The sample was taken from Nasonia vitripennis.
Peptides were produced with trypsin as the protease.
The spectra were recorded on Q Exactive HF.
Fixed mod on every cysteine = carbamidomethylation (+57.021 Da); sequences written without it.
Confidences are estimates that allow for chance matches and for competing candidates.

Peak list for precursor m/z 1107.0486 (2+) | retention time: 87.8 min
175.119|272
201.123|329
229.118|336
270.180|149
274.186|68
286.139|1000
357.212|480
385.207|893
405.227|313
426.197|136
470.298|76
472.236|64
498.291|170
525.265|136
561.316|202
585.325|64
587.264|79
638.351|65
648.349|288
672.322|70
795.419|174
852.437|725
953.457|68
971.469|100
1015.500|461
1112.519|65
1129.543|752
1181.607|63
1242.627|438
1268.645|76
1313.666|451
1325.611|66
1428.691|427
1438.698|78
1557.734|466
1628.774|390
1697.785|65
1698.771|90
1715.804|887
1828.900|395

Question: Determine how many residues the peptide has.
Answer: 21 amino acid residues.

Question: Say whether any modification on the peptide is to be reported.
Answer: None to report.

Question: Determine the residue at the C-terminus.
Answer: Arginine (R)

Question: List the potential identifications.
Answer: DIGVISAEDALNYGFSGVMVR (confidence 99%)

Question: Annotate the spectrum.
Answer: b(3) at 286.139, b(4) at 385.207, y(16) at 1715.804, y(10) at 1129.543, y(8) at 852.437, a(4) at 357.212, y(14) at 1557.734, y(9) at 1015.500, y(12) at 1313.666, y(11) at 1242.627, y(13) at 1428.691, y(17) at 1828.900, y(15) at 1628.774, b(2) at 229.118, a(2) at 201.123, y(3) at 405.227, y(6) at 648.349, y(1) at 175.119, y(5) at 561.316, y(7) at 795.419, b(5) at 498.291, internal IGV at 270.180, b(10) at 971.469, y(16)-NH3 at 1698.771, a(5) at 470.298, b(10)-H2O at 953.457, y(2) at 274.186, y(16)-H2O at 1697.785, b(7)-H2O at 638.351, y(10)-NH3 at 1112.519, b(6) at 585.325

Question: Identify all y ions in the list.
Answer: y1, y2, y3, y5, y6, y7, y8, y9, y10, y11, y12, y13, y14, y15, y16 and y17.